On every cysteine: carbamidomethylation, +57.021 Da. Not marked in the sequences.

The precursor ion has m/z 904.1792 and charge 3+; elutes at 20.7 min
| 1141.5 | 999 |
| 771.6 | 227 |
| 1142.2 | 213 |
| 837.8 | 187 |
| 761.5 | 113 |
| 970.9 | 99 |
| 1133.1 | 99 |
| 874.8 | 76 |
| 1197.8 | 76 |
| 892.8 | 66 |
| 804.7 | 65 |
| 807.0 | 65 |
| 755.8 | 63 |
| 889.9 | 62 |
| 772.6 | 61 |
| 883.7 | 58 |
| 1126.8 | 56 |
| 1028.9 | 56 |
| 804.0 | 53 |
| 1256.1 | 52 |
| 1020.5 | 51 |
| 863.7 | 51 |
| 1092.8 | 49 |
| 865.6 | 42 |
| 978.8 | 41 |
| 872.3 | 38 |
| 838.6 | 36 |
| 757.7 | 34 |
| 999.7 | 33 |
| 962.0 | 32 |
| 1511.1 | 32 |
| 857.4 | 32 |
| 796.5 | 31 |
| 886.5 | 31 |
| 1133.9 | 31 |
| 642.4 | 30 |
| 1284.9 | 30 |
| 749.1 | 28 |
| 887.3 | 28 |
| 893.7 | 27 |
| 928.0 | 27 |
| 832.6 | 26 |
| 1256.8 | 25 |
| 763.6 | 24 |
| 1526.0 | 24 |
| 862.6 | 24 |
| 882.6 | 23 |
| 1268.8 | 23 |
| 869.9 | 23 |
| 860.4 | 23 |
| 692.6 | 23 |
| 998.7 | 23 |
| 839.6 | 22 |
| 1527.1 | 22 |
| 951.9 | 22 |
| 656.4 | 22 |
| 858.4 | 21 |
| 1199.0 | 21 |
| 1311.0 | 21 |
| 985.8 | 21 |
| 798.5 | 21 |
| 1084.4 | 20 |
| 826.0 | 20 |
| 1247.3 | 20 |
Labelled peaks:
- 757.7: b(14)^2
- 761.5: y(21)^3
- 763.6: y(14)^2
- 771.6: y(7)
- 772.6: y(7) iso1
- 837.8: y(23)^3
- 863.7: y(16)^2
- 970.9: b(18)^2
- 985.8: b(9)
- 998.7: y(9)
- 1028.9: y(19)^2
- 1092.8: y(20)^2
- 1126.8: y(10)
- 1133.1: b(21)^2 or y(21)-NH3^2
- 1141.5: y(21)^2
- 1197.8: y(11)
- 1199.0: y(11) iso1
- 1268.8: b(24)^2
- 1311.0: y(12)
- 1526.0: y(14)
- 1527.1: y(14) iso1
Peptide call: TVTKPQTTQTVSKIAQVKPNNTGIR
How sure: 0.99
Also possible: none
Mods: none; Elemental formula: C116H204N36O38; Theoretical neutral mass: 2709.5137 Da; Bond coverage: 12 of 24; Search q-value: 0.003; Precursor neutral mass: 2709.516 Da; Residues whose order the peaks leave open: T1-V2, T3-K4, T7-Q9, T10-V11, S12-K13, V17-K18, P19-I24

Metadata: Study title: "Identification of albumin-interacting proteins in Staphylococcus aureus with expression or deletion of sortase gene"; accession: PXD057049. Source species: Staphylococcus aureus. Protein digestion was performed with trypsin. Fragmentation was carried out by CID, with LTQ Orbitrap Elite as the instrument. Fragments were measured at unit resolution, so match them within 0.5 m/z.